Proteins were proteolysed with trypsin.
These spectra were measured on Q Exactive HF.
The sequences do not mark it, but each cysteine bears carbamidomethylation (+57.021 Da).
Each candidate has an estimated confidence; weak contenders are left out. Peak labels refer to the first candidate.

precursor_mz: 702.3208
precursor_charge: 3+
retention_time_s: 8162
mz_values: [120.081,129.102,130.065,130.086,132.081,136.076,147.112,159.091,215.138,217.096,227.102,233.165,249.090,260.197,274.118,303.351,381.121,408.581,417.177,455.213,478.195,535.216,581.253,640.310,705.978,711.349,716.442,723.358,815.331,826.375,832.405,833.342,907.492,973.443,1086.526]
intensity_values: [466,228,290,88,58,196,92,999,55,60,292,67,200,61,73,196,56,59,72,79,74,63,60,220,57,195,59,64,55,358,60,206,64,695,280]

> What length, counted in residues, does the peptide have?
Residue count: 18.

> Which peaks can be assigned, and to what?
120.081: F immonium
129.102: y1-H2O
130.086: y1-NH3
136.076: Y immonium
147.112: y1
159.091: W immonium
249.090: b2
260.197: y2
274.118: int. SW
381.121: int. CGY
478.195: b4
535.216: b5
640.310: y5
711.349: y6
815.331: b8-H2O
826.375: y7
833.342: b8
973.443: y8
1086.526: y9

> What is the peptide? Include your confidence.
TM[Oxidation]QTGPNSWLFDACGYIK
Assignment confidence: high, 99%
Not ruled out: none

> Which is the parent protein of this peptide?
Quinone-reactive Ni/Fe-hydrogenase large chain (NAMH_0575, B9L8N3, Nautilia profundicola), residues 289 to 306.

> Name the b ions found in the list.
b2, b4, b5 and b8.